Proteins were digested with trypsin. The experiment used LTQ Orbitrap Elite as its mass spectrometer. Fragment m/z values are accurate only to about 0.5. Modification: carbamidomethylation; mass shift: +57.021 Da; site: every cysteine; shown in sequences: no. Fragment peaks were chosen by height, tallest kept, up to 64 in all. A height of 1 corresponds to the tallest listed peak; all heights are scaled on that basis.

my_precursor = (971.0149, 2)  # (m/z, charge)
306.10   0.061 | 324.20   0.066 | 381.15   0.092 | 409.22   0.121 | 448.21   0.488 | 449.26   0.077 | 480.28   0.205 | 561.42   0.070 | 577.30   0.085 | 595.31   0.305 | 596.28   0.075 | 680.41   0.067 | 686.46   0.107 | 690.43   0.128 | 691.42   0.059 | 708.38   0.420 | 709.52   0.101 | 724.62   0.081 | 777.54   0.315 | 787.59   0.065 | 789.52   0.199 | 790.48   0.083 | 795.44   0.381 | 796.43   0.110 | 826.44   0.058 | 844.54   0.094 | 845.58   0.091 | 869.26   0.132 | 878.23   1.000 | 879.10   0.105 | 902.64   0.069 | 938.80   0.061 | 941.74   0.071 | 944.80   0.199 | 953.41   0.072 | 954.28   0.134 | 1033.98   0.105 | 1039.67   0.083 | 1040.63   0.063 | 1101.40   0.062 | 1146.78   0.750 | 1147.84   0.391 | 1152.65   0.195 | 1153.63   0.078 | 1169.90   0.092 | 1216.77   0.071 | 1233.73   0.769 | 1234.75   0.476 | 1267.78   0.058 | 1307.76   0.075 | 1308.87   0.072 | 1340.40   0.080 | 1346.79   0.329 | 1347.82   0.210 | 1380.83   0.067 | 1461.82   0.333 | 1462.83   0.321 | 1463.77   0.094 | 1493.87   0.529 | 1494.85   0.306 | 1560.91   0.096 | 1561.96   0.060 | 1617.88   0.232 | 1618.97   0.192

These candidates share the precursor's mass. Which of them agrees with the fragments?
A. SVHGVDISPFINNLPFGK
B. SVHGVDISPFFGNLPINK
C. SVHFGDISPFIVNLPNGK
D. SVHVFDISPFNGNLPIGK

Candidate A: SVHGVDISPFINNLPFGK.

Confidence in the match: 99%
Labelled peaks:
306.10  b3-H2O
324.20  b3
381.15  b4
448.21  y4
449.26  y4 13C
480.28  b5
561.42  y5
577.30  b6-H2O
595.31  b6
596.28  b6 13C
680.41  a7
690.43  b7-H2O
708.38  b7
709.52  b7 13C
789.52  y7
790.48  y7 13C
795.44  b8
796.43  b8 13C
878.23  y16^2
902.64  y8
1039.67  b10
1040.63  b10 13C
1146.78  y10
1147.84  y10 13C
1152.65  b11
1153.63  b11 13C
1216.77  y11-NH3
1233.73  y11
1234.75  y11 13C
1346.79  y12
1347.82  y12 13C
1380.83  b13
1461.82  y13
1462.83  y13 13C
1493.87  b14
1494.85  b14 13C
1560.91  y14
1561.96  y14 13C
1617.88  y15
1618.97  y15 13C